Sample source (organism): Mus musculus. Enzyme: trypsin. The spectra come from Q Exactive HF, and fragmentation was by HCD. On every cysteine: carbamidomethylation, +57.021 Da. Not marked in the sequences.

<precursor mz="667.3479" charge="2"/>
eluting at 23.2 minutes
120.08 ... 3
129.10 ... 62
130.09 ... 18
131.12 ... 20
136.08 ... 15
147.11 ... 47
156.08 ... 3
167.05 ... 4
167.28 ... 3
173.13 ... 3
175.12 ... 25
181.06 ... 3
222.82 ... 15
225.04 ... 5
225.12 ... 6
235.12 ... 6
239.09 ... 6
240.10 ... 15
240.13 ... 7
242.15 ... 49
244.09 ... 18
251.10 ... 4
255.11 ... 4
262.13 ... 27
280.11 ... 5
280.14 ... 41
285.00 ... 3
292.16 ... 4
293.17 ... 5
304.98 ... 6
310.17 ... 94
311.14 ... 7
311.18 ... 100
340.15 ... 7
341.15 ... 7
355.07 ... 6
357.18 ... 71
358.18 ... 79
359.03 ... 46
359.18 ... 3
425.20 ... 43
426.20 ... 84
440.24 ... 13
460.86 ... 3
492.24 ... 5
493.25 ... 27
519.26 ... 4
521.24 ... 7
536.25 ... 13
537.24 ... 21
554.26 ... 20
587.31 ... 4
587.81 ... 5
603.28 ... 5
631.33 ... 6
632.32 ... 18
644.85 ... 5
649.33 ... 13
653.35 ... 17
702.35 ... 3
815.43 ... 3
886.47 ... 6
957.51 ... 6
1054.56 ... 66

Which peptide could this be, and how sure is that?
AAHPAAIVAAGGGDR
Assignment confidence: very high

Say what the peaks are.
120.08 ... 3 unknown
129.10 ... 62 unknown
130.09 ... 18 unknown
131.12 ... 20 unknown
136.08 ... 15 unknown
147.11 ... 47 unknown
156.08 ... 3 unknown
167.05 ... 4 unknown
167.28 ... 3 unknown
173.13 ... 3 unknown
175.12 ... 25 y_1
181.06 ... 3 unknown
222.82 ... 15 unknown
225.04 ... 5 unknown
225.12 ... 6 unknown
235.12 ... 6 unknown
239.09 ... 6 unknown
240.10 ... 15 unknown
240.13 ... 7 unknown
242.15 ... 49 unknown
244.09 ... 18 unknown
251.10 ... 4 unknown
255.11 ... 4 unknown
262.13 ... 27 b_3-H2O
280.11 ... 5 unknown
280.14 ... 41 b_3
285.00 ... 3 unknown
292.16 ... 4 unknown
293.17 ... 5 unknown
304.98 ... 6 unknown
310.17 ... 94 unknown
311.14 ... 7 unknown
311.18 ... 100 unknown
340.15 ... 7 unknown
341.15 ... 7 unknown
355.07 ... 6 unknown
357.18 ... 71 unknown
358.18 ... 79 unknown
359.03 ... 46 unknown
359.18 ... 3 b_4-H2O
425.20 ... 43 unknown
426.20 ... 84 unknown
440.24 ... 13 unknown
460.86 ... 3 unknown
492.24 ... 5 unknown
493.25 ... 27 unknown
519.26 ... 4 b_6
521.24 ... 7 unknown
536.25 ... 13 unknown
537.24 ... 21 unknown
554.26 ... 20 unknown
587.31 ... 4 y_13-H2O++
587.81 ... 5 y_13-H2O++ M+1
603.28 ... 5 y_7
631.33 ... 6 unknown
632.32 ... 18 unknown
644.85 ... 5 unknown
649.33 ... 13 unknown
653.35 ... 17 unknown
702.35 ... 3 y_8
815.43 ... 3 y_9
886.47 ... 6 y_10
957.51 ... 6 y_11
1054.56 ... 66 y_12